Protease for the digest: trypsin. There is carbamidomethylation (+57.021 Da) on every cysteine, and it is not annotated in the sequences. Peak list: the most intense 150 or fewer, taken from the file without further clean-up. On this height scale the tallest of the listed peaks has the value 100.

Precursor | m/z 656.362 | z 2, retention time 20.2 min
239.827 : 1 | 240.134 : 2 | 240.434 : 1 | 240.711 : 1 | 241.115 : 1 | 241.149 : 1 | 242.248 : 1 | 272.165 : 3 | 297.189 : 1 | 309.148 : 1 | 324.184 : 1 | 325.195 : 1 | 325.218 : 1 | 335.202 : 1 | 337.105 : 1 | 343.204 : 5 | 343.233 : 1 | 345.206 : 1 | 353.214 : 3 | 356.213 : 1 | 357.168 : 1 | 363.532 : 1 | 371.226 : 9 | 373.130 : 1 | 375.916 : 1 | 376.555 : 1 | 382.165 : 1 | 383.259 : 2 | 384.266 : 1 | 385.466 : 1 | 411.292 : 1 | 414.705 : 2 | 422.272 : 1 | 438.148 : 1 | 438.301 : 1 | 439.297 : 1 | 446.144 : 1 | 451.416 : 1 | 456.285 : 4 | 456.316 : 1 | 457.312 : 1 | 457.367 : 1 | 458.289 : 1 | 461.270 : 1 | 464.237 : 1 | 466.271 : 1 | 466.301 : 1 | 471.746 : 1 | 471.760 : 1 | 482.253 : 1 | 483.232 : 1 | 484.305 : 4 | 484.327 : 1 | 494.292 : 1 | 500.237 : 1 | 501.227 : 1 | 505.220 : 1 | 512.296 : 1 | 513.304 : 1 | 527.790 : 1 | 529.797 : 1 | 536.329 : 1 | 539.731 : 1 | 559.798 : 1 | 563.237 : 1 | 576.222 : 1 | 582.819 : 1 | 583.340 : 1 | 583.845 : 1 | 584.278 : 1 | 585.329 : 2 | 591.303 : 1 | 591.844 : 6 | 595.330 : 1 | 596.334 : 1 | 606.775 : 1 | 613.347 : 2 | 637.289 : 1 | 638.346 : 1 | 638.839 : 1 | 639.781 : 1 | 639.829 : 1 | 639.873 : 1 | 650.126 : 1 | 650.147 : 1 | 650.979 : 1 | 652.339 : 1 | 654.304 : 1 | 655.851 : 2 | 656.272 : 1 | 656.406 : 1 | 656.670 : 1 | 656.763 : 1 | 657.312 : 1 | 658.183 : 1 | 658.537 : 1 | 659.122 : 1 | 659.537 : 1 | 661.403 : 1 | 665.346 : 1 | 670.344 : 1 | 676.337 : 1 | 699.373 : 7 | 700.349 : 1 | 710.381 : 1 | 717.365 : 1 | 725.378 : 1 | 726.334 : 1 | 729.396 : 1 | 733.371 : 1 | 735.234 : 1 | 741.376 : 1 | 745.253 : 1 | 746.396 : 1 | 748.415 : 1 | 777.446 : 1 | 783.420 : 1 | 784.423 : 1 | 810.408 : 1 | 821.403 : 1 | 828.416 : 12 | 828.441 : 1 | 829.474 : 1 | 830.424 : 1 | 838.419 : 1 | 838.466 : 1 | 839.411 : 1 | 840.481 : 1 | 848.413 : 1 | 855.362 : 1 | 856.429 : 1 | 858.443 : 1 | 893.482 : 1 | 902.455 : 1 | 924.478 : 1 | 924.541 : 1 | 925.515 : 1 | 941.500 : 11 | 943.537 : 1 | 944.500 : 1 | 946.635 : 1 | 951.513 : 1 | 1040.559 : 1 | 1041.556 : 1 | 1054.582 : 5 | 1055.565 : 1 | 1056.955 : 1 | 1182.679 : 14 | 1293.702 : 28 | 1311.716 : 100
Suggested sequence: EKLIENEIAPR
Est. probability: 99%
PTMs: none; Monoisotopic mass: 1310.7194 Da; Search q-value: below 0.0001
Assigned peaks:
  272.165 y2 +PR
  343.204 y3 +A
  456.285 y4 +I
  585.329 y5 +E
  699.373 y6 +N
  828.416 y7 +E
  414.705 y7++
  941.500 y8 +I
  1054.582 y9 +L
  527.790 y9++
  1182.679 y10 +K
  591.844 y10++
  371.226 b3 +EKL
  484.305 b4 +I
  613.347 b5 +E
  856.429 b7 +NE
  1040.559 b9 +IA
  325.195 y3-H2O
  810.408 y7-H2O
  924.478 y8-NH3
  240.134 b2-H2O
  241.115 b2-NH3
  353.214 b3-H2O
  466.301 b4-H2O
  595.330 b5-H2O
  838.419 b7-H2O
  839.411 b7-NH3
  951.513 b8-H2O
  343.233 a3
  456.316 a4
  828.441 a7
  1311.716 parent
  356.213 int LIE
  373.130 int ENE
  596.334 b5-H2O M+1
  1041.556 b9 M+1